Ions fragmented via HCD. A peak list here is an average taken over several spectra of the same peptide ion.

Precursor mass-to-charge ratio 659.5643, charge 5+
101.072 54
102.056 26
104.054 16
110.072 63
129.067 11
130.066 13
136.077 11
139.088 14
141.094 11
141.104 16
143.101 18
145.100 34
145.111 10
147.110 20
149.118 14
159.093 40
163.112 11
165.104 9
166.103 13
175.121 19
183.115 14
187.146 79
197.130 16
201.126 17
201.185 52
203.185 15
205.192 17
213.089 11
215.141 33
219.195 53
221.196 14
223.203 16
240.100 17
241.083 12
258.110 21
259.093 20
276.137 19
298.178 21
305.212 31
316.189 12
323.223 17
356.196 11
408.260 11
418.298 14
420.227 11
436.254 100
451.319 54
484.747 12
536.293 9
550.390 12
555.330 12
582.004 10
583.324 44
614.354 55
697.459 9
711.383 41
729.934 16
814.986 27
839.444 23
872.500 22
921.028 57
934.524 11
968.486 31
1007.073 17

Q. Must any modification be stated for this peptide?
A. Yes. The peptide carries the following: an iTRAQ 8-plex tag on the N-terminus, deamidation on N12 and an iTRAQ 8-plex tag on K24.

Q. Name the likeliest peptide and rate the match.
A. (+304.21)-MFQQEVTITAPN(+0.98)GLHTRPAAQFVK(+304.21)
Estimated confidence: secure

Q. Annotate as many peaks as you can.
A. immonium Q 101.07; immonium E 102.06; immonium M 104.05; immonium H 110.07; int VT-H2O 183.12; int TI-CO 187.15; int TI-H2O 197.13; int VT 201.13; int PN(+0.98) 213.09; int TI 215.14; int QE-H2O 240.10; int QE 258.11; int FQ 276.14; int TIT-H2O 298.18; tag ion 305.21; int TIT 316.19; a1+ 408.26; b1+ 436.25; y1+ 451.32; y2+ 550.39; a2+ 555.33; y13+++ 582.00; b2+ 583.32; y14+++ 614.35; y3+ 697.46; b3+ 711.38; y10++ 729.93; y12++ 814.99; b4+ 839.44; y13++ 872.50; y14++ 921.03; b5+ 968.49; y16++ 1007.07